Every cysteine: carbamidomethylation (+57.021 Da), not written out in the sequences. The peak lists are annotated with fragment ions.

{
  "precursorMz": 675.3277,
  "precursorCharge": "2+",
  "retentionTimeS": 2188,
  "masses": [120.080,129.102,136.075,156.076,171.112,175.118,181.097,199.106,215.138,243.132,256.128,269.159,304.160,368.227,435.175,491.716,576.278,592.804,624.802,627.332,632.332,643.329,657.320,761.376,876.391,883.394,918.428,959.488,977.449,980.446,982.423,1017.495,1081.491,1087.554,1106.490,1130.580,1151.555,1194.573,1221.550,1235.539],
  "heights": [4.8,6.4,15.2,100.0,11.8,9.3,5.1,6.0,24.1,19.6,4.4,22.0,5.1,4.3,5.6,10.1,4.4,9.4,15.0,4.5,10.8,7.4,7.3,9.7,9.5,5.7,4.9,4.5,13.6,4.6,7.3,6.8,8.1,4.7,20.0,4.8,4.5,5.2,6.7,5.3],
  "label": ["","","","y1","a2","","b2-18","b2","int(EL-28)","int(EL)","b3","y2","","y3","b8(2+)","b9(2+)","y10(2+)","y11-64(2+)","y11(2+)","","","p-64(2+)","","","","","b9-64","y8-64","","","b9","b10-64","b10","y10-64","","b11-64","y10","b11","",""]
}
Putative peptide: TPGAM(ox)EHELVLH (prob. 0.99)
Molecular formula: C58H92N16O19S
Theoretical neutral mass: 1348.6445 Da
Bond coverage: 7 of 11
Measured neutral mass: 1348.641 Da
Peptide ends: one end was not made by the enzyme
Residues the ladder does not order: A4-E8

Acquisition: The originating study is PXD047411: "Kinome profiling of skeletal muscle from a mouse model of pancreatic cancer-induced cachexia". Sample origin: Mus musculus. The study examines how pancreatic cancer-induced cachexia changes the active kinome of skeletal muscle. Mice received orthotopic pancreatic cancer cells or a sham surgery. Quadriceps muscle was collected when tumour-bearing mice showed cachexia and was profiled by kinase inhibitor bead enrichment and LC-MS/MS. Quadriceps lysate (1 mg protein) enriched on multiplexed kinase inhibitor beads, then reduced, alkylated and digested with trypsin; C18 cleanup; nanoLC C18 120-min gradient; Orbitrap data-dependent acquisition with HCD. Sample conditions: strain: C57BL/6J; material: quadriceps muscle; extract: multiplexed kinase inhibitor bead enrichment. The proteins were cleaved with trypsin. Recorded with HCD fragmentation (instrument: Q Exactive HF).